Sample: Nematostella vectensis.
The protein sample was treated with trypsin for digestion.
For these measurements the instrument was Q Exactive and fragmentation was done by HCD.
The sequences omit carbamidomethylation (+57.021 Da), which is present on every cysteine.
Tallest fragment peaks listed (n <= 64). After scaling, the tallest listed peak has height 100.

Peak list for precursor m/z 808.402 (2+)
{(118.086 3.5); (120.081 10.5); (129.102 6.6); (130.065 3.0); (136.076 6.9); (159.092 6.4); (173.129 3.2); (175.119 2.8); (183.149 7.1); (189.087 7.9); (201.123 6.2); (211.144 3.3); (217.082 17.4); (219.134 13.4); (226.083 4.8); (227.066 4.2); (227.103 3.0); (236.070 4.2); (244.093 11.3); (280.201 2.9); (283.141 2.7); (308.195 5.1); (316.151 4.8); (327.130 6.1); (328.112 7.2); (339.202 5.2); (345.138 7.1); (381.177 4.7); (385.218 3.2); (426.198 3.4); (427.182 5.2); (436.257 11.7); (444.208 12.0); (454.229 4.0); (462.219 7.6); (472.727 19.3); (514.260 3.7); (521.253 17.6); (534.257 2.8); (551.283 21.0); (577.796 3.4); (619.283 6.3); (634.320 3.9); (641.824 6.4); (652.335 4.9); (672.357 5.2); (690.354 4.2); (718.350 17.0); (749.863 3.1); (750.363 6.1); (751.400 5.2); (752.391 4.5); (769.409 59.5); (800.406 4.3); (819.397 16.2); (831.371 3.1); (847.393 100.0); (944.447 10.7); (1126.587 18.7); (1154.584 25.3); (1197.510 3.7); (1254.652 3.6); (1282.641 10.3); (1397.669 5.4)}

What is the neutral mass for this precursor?
Subtract 1.00728 from the m/z and multiply the result by 2: 1614.789 Da.

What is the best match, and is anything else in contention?
IDREGFEPPIQDTV [confident, 99%]

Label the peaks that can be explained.
- b7, 847.393
- y7, 769.409
- b10, 1154.584
- PPIQD internal, 551.283
- b8(2+), 472.727
- a10, 1126.587
- b9(2+), 521.253
- DT internal, 217.082
- b6, 718.350
- a7, 819.397
- y2, 219.134
- y4-H2O, 444.208
- PPIQ internal, 436.257
- QD internal, 244.093
- b8, 944.447
- imm. F, 120.081
- b11, 1282.641
- DT-CO internal, 189.087
- y4, 462.219
- PI-CO internal, 183.149
- QDT internal, 345.138
- b11(2+), 641.824
- a2, 201.123
- QDT-H2O internal, 327.130
- b12, 1397.669
- y7-H2O, 751.400
- PIQ internal, 339.202
- y6, 672.357
- PPI internal, 308.195
- y3-H2O, 316.151
- a6, 690.354
- PIQD internal, 454.229
- b4, 514.260
- a11, 1254.652
- y1, 118.086
- b10(2+), 577.796
- PI internal, 211.144
- b3, 385.218
- b13(2+), 749.863
- EP internal, 227.103